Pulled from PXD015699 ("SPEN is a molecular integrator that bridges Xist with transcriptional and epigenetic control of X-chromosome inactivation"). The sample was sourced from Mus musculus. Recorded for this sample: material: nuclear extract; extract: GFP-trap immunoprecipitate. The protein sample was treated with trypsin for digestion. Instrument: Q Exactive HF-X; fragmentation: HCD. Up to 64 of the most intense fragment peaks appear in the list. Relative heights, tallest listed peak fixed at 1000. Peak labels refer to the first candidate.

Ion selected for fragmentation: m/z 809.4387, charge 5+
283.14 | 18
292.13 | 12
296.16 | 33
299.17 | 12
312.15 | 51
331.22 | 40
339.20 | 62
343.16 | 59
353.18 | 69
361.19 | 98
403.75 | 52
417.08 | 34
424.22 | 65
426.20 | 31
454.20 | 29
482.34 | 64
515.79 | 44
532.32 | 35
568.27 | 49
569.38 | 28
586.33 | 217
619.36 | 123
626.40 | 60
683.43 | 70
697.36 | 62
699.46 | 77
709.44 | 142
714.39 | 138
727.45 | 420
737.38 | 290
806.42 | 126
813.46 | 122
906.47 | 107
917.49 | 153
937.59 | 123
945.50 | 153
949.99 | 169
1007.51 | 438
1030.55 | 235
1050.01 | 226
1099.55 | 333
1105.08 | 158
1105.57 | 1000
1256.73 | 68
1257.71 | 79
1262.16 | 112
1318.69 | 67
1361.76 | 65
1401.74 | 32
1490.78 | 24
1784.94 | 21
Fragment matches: 917.49 y8, 515.79 y9²⁺, 1401.74 y13, 1784.94 y16, 1262.16 y22²⁺, 1318.69 y23²⁺, 482.34 b4, 569.38 b5, 626.40 b6, 727.45 b7, 937.59 b9, 709.44 b7-H2O, 403.75 b8-H2O²⁺, 699.46 a7, 339.20 int PIQ, 343.16 int NDL, 361.19 int FVN, 568.27 int PIQND
Hits: {"RVLISGTPIQNDLLEYFSLVHFVNSGILGTAHEFKK": "90%"}
Chemical formula: C187H292N48O52; Intensity explained: 26%; Bond coverage: 11 of 35; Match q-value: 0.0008; Species: Mus musculus; Stretches of unproven order: R1-I4, P8-I9, Q10-L13, E15-V20, H21-V23, N24-I27, G29-K36